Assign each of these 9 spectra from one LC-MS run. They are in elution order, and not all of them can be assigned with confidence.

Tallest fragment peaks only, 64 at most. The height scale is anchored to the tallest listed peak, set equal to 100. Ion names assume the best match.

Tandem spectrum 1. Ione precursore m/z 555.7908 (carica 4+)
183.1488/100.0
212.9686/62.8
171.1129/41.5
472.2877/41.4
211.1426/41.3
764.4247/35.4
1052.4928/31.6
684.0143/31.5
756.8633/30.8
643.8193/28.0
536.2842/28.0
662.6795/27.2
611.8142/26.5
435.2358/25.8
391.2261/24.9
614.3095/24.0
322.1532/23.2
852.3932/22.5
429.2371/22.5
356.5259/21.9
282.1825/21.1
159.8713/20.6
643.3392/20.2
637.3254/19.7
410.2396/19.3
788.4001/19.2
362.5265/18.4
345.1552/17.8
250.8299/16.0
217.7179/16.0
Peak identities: y2 +M[Oxidation]R 322.1532; y3 +L 435.2358; y4 +T 536.2842; y7 +SND 852.3932; y9 +SL 1052.4928; y11²⁺ +PH 643.8193; y13²⁺ +PE 756.8633; y18³⁺ 684.0143; b2 +AV 171.1129; y4-CH4SO 472.2877; y11-CH4SO²⁺ 611.8142; int(PIA) 282.1825; int(PIAQ) 410.2396
ID: AVPIAQKPEPHSLSNDTLM[Oxidation]R (very likely)
PTMs: oxidation on M19; Calculated mass: 2219.1369 Da; Bonds covered: 8 of 19

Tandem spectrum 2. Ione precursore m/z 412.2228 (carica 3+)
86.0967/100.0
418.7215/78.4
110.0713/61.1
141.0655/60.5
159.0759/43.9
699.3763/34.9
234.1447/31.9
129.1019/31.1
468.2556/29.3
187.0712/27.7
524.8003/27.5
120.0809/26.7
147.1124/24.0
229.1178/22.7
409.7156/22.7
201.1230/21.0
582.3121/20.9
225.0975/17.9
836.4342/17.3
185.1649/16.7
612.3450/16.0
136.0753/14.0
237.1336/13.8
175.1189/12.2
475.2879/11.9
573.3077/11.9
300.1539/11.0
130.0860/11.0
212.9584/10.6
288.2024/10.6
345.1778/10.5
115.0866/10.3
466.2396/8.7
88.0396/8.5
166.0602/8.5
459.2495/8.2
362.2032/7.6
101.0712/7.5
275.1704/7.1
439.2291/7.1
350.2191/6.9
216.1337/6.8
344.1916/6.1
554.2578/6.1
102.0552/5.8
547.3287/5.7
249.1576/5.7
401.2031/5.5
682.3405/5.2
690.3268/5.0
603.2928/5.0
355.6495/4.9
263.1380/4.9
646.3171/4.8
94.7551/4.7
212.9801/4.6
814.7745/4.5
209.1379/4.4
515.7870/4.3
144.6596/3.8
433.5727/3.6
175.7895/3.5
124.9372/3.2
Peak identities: y1 +K 147.1124; y2 +S 234.1447; y3 +Q 362.2032; y4 +L 475.2879; y5 +H 612.3450; y6 +S 699.3763; y7 +H 836.4342; y7²⁺ 418.7215; y8²⁺ +V 468.2556; y9²⁺ +L 524.8003; y10²⁺ +D 582.3121; b2 +AD 187.0712; b3 +L 300.1539; y1-H2O 129.1019; y1-NH3 130.0860; y2-H2O 216.1337; y3-H2O 344.1916; y3-NH3 345.1778; y7-H2O²⁺ 409.7156; y8-H2O²⁺ 459.2495; y9-H2O²⁺ 515.7870; y10-H2O²⁺ 573.3077; a2 159.0759; int(DL-CO) 201.1230; int(VH-CO) 209.1379; int(HS) 225.0975; int(DL) 229.1178; int(VH) 237.1336; int(LVH) 350.2191; int(SHLQ) 466.2396; immonium L/I 86.0967; immonium D 88.0396; immonium Q 101.0712; immonium H 110.0713
ID: ADLVHSHLQSK (near certain)
PTMs: none; Calculated mass: 1233.6466 Da; Bonds covered: 10 of 10

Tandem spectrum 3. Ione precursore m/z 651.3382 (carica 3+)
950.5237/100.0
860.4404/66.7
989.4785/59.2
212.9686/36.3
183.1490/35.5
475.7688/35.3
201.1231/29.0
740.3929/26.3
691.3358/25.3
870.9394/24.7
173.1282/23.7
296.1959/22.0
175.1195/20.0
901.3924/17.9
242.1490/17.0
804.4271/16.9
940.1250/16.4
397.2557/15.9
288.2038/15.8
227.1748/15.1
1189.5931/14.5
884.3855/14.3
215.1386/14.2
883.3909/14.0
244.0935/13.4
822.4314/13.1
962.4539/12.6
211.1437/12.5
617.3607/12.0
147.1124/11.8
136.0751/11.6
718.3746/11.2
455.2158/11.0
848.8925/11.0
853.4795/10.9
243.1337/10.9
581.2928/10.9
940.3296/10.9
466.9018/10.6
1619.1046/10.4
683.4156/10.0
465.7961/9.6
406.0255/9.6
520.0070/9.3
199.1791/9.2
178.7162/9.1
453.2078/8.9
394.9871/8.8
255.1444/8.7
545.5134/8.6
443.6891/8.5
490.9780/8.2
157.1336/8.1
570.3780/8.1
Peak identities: y1 +K 147.1124; y3 +HI 397.2557; y6 +EDV 740.3929; y7 +L 853.4795; y8 +P 950.5237; y8²⁺ 475.7688; b3 +AGL 242.1490; b10 901.3924; b10-H2O 883.3909; int(PLED) 455.2158; int(PLEDVH) 691.3358
ID: AGLQDASGNSVPLEDVHIK isolated at M+2 (very likely)
PTMs: none; Calculated mass: 1948.9854 Da; Bonds covered: 7 of 18

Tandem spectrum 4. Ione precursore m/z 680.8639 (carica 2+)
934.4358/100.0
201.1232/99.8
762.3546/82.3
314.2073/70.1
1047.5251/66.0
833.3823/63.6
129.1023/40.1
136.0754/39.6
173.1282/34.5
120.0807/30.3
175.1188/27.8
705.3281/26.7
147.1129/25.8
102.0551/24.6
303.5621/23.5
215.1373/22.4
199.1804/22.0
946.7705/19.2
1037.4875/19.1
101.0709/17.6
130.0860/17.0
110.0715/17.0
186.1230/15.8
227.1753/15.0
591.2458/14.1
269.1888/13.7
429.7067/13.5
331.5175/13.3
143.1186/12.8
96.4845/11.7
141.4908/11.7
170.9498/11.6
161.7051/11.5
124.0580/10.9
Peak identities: y1 +R 175.1188; y5 705.3281; y6 +G 762.3546; y7 +A 833.3823; y8 +T 934.4358; y9 +I 1047.5251; b2 +SL 201.1232; b3 +I 314.2073; y4-NH3 591.2458; a2 173.1282; int(LI-CO) 199.1804; int(IT) 215.1373; int(LI) 227.1753
ID: SLIITAGPW[Dioxidation]TNR (very likely)
PTMs: dioxidation on W9; Calculated mass: 1359.7147 Da; Bonds covered: 7 of 11

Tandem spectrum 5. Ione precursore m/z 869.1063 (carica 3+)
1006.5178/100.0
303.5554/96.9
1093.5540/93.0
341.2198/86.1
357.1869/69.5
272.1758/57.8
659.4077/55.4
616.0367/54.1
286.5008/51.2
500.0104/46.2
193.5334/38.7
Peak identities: y6 659.4077; y9 +M[Oxidation]EA 1006.5178; y10 +S 1093.5540; b3 +VAW 357.1869
ID: VAWIN[Deamidated]GKQEEGANLSM[Oxidation]EALQASLK isolated at M+1 (toss-up) / VAWINGKQEEGAN[Deamidated]LSM[Oxidation]EALQASLK isolated at M+1 (long shot)

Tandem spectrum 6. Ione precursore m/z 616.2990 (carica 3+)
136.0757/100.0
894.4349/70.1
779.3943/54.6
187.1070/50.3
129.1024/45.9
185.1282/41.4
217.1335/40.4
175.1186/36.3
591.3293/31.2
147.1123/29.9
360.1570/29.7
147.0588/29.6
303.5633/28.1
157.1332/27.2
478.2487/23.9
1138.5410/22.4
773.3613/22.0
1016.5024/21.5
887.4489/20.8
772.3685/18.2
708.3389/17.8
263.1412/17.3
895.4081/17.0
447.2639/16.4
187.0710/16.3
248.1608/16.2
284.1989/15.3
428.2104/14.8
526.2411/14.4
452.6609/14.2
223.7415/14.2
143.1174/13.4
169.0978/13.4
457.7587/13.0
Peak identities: y1 +K 147.1123; y2 +T 248.1608; y4 +TE 478.2487; y5 +I 591.3293; y7 +GM 779.3943; y8 +D 894.4349; y10 +PF 1138.5410; b2 +IA 185.1282; b3 +V 284.1989; b4 +Y 447.2639; b6 +SC[Propionamide] 708.3389; y1-H2O 129.1024; a2 157.1332; int(VY) 263.1412; int(PFD) 360.1570; immonium Y 136.0757
ID: IAVYSC[Propionamide]PFDGMITETK isolated at M+1 (near certain)
PTMs: propionamide on C6; Calculated mass: 1844.8689 Da; Bonds covered: 10 of 15

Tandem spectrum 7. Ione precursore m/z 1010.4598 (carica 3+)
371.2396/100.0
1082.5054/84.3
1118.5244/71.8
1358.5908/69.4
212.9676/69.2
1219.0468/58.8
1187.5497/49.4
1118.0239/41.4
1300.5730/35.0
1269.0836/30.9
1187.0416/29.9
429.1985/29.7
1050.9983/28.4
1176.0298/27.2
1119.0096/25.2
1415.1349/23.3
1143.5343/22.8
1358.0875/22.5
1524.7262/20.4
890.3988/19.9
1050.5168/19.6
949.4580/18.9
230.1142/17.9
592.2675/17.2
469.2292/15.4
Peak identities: y3 +PVR 371.2396; y18²⁺ 1082.5054; y19²⁺ +A 1118.0239; y21²⁺ +SD 1219.0468; y22²⁺ +Y 1300.5730; y23²⁺ +D 1358.0875; b4 429.1985; b5 +Y 592.2675; y19²⁺ isotope 1118.5244; y23²⁺ isotope 1358.5908
ID: AEIDYSDAPDEFRDPLM[Oxidation]DTLMTDPVR isolated at M+1 (long shot) / AEIDYSDAPDEFRDPLMDTLM[Oxidation]TDPVR isolated at M+1 (long shot)

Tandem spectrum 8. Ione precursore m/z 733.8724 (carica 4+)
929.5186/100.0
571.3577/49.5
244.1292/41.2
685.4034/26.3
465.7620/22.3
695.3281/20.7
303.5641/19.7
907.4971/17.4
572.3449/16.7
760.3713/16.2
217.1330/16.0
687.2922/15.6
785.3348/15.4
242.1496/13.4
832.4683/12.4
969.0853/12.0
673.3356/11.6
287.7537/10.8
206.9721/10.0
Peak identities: y5 571.3577; y6 +N 685.4034; y7 +F 832.4683; y8 +P 929.5186; b3 +SGV 244.1292; b8-NH3 785.3348; int(LQ) 242.1496
ID: SGVISDNELQQALSNGTWTPFNPVTVR isolated at M+2 (toss-up) / SGVISDNELQQALSN[Deamidated]GTWTPFNPVTVR isolated at M+1 (long shot)

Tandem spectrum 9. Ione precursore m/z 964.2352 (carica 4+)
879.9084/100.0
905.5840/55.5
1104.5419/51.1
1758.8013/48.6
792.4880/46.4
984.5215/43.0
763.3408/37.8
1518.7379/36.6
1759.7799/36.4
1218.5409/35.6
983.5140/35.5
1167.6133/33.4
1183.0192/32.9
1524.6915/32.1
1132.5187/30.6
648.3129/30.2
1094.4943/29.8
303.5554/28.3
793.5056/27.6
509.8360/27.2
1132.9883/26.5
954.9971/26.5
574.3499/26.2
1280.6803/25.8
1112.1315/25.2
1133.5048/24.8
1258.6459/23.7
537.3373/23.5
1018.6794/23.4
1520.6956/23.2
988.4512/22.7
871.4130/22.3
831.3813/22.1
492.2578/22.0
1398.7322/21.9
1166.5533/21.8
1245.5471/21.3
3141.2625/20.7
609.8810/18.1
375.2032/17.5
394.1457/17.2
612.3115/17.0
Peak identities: y5 648.3129; y6 +D 763.3408; y9 +MSL 1094.4943; y13 1524.6915; y14²⁺ +H 831.3813; y15 +P 1758.8013; y15²⁺ 879.9084; y20²⁺ 1132.5187; y21²⁺ +T 1183.0192; y22²⁺ +A 1218.5409; b6 537.3373; b9 +ALA 792.4880; b10 +L 905.5840; b11 +L 1018.6794; y15-NH3²⁺ 871.4130; y23-NH3²⁺ 1245.5471
ID: LLGPGVALALLEAQAATGTMTDPHSLETMSLDEAVC[Propionamide]R isolated at M+1 (very likely)
PTMs: propionamide on C36; Calculated mass: 3851.9107 Da; Bonds covered: 13 of 36

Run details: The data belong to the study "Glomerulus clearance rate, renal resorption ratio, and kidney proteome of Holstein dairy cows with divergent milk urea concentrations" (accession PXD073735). The sample was obtained from Bos taurus. Conditions of this sample: strain: German Holstein; material: kidney cortex and medulla; medium: total mixed ration, 15% crude protein. Protein digestion was performed with trypsin. Mass spectrometer used: Q Exactive HF.